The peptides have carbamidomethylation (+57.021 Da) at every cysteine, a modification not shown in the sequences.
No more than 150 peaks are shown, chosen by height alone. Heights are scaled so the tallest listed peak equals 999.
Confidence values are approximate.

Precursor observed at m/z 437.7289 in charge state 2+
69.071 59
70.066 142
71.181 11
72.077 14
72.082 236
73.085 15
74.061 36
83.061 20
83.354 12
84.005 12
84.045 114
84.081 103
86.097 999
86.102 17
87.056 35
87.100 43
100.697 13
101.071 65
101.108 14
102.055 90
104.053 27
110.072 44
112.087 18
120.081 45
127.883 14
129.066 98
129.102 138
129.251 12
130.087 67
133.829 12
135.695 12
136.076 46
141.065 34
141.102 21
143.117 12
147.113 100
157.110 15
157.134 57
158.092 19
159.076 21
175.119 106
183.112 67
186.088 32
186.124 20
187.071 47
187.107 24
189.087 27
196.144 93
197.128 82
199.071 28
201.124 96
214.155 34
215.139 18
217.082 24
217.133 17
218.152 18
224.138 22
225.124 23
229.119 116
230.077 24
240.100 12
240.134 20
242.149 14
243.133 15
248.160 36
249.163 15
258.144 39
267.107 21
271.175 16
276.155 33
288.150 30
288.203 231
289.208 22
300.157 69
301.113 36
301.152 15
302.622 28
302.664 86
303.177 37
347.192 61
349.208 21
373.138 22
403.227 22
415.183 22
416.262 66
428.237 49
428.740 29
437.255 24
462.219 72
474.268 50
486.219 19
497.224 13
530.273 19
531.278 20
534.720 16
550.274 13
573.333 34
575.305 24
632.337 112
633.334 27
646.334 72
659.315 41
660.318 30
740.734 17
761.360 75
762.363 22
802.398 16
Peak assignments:
y1 +K	147.113
y2 +E	276.155
y3 +A	347.192
y4 +D	462.219
y5 +I	575.305
y5++	288.150
y6 +A	646.334
y7 +D	761.360
b2 +ID	229.119
b3 +A	300.157
y1-H2O	129.102
y1-NH3	130.087
y2-H2O	258.144
a2	201.124
int(DAID)	415.183
imm. E-H2O	84.045
imm. K-NH3	84.081
imm. L/I	86.097
imm. K	101.108
imm. E	102.055
imm. L/I M+1	87.100
y7 M+1	762.363
Hits:
1. IDAIDAEK - 0.99
Mods: none
Chemical formula: C37H63N9O15
Monoisotopic mass: 873.4444 Da
Matched intensity: 43%
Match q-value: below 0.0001
Protein's organism: Echinococcus multilocularis
Measured neutral mass: 873.443 Da
Order not fixed by the main ion series: none

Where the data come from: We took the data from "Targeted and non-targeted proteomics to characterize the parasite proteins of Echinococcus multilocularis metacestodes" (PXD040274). Sample source (organism): Echinococcus multilocularis. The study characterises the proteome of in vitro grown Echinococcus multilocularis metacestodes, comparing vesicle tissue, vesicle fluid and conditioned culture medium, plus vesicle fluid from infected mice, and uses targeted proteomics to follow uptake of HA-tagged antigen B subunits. Recorded for this sample: material: metacestode vesicle tissue; method: nanoLC C18, Q Exactive, data-dependent label-free. The protease used was trypsin. Peptide fragmentation: HCD.